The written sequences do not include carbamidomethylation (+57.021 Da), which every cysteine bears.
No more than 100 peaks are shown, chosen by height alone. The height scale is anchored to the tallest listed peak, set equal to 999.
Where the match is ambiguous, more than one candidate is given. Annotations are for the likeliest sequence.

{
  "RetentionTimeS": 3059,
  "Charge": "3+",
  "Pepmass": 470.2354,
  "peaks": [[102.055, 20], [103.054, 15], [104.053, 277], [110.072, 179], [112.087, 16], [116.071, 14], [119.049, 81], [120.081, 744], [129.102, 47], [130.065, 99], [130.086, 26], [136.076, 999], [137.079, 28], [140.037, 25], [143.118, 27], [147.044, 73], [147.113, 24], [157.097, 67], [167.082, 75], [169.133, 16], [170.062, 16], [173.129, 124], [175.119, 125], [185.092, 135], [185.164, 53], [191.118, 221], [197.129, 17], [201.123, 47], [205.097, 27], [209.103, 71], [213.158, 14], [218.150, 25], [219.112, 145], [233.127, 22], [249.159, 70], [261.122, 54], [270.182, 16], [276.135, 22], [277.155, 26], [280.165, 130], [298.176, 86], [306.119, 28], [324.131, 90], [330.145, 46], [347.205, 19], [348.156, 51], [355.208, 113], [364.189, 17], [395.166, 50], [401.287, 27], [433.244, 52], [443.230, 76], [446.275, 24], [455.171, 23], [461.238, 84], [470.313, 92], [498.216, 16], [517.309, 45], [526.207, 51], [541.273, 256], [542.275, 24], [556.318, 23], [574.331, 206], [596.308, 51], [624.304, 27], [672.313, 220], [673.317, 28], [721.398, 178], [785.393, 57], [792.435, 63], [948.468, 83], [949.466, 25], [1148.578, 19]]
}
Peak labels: 147.113: y1 +K, 218.150: y2 +A, 355.208: y3 +H, 541.273: y5 +GE, 672.313: y6 +M, 785.393: y7 +L, 948.468: y8 +Y, 1148.578: y10 +SI, 261.122: b2 +YP, 348.156: b3 +S, 461.238: b4 +I, 624.304: b5 +Y, 129.102: y1-H2O, 130.086: y1-NH3, 201.123: y2-NH3, 330.145: b3-H2O, 443.230: b4-H2O, 233.127: a2, 433.244: a4, 596.308: a5, 157.097: internal PS-CO, 167.082: internal PS-H2O, 185.092: internal PS, 209.103: internal HA, 249.159: internal IY-CO, 277.155: internal IY, 280.165: internal PSI-H2O, 298.176: internal PSI, 306.119: internal GEH-H2O, 324.131: internal GEH, 364.189: internal SIY, 395.166: internal GEHA, 455.171: internal MGEH, 102.055: Imm-E, 104.053: Imm-M, 110.072: Imm-H, 136.076: Imm-Y, 137.079: Imm-Y M+1, 542.275: y5 M+1, 673.317: y6 M+1, 949.466: y8 M+1
Assignment: YPSIYLMGEHAK
Confidence: near certain, 99%
Calculated mass: 1407.6857 Da; Mass error: -0.9 ppm; Bond coverage: 9 of 11; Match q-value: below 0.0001; Order not shown by the fragments: Y1-P2, G8-E9

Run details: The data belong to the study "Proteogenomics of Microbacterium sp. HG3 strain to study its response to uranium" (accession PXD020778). The sample was prepared from Microbacterium sp. Recorded for this sample: strain: HG3. Peptides were generated by digestion with trypsin. Acquisition was done on Q Exactive HF.